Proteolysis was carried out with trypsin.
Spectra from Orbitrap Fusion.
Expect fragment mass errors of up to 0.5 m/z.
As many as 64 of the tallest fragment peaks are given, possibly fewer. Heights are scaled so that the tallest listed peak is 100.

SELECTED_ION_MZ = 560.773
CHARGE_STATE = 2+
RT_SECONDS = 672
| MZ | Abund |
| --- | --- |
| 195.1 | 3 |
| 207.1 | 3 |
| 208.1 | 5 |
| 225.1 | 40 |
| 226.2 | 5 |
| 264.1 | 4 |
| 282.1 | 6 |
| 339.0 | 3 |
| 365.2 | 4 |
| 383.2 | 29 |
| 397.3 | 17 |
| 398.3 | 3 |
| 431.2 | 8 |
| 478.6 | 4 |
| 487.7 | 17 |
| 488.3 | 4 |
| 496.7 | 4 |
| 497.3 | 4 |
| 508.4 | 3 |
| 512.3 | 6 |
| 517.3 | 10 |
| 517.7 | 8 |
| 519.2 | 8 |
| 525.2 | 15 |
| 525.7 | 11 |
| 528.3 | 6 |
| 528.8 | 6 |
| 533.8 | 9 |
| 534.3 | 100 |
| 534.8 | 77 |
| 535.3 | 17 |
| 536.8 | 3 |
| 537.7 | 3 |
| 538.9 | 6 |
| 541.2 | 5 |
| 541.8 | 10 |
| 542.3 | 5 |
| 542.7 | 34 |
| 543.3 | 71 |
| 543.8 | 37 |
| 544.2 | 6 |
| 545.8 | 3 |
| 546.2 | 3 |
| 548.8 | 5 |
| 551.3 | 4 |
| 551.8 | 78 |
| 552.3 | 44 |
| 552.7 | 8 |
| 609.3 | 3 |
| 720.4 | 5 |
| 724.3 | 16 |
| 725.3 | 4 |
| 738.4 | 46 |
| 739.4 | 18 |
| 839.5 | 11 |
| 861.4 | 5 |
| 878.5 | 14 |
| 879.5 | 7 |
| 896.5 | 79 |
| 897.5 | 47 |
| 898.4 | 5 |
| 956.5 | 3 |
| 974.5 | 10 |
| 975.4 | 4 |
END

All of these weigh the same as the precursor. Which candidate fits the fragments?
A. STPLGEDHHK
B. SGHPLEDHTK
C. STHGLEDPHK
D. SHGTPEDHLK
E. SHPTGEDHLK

Candidate D.

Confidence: firm, 99%
Explained peaks: 207.1 [b2-H2O], 225.1 [b2], 264.1 [b3-H2O], 282.1 [b3], 365.2 [b4-H2O], 383.2 [b4], 397.3 [y3], 398.3 [y3 isotope], 487.7 [b9++], 512.3 [y4], 517.3 [y9++], 551.8 [parent-H2O++], 609.3 [b6], 720.4 [y6-H2O], 724.3 [b7], 725.3 [b7 isotope], 738.4 [y6], 739.4 [y6 isotope], 839.5 [y7], 861.4 [b8], 878.5 [y8-H2O], 896.5 [y8], 897.5 [y8 isotope], 956.5 [b9-H2O], 974.5 [b9], 975.4 [b9 isotope]